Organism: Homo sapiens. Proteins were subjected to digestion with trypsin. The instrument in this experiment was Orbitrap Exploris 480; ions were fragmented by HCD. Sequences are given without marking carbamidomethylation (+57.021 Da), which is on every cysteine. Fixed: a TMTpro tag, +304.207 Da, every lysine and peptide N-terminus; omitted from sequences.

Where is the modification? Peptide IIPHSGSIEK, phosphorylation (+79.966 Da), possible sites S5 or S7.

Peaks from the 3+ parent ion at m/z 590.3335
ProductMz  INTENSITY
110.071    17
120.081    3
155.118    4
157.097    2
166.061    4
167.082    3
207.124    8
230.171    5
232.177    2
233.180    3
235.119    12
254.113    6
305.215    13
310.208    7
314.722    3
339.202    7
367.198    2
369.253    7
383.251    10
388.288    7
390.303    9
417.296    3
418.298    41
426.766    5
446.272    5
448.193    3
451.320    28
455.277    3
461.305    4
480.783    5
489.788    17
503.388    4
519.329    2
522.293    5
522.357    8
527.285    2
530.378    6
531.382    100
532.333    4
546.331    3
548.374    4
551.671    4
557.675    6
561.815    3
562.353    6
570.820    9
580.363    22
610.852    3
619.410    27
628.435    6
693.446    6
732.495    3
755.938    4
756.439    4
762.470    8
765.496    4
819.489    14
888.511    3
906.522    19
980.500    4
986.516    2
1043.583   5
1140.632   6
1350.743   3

A fit to b5^2 at 426.766 and b6^2 at 455.277 is obtained with S7 and not with S5. S7 carries the modification: IIPHSGS(+79.97)IEK.

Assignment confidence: secure, 99%
Assigned peaks:
- 110.071: immonium H
- 207.124: int(PH-CO)
- 235.119: int(PH)
- 305.215: whole tag
- 383.251: b4^2
- 390.303: a1
- 418.298: b1
- 426.766: b5^2
- 446.272: b6-H2O^2
- 451.320: y1
- 455.277: b6^2
- 489.788: b7-H3PO4^2
- 503.388: a2
- 522.293: y7-H3PO4^2
- 531.382: b2
- 546.331: b8-H3PO4^2
- 557.675: precursor-H3PO4^3
- 562.353: y2-H2O
- 570.820: y8-H3PO4^2
- 580.363: y2
- 610.852: b9-H3PO4^2
- 628.435: b3
- 693.446: y3
- 762.470: y4-H3PO4
- 765.496: b4
- 819.489: y5-H3PO4
- 906.522: y6-H3PO4
- 1043.583: y7-H3PO4
- 1140.632: y8-H3PO4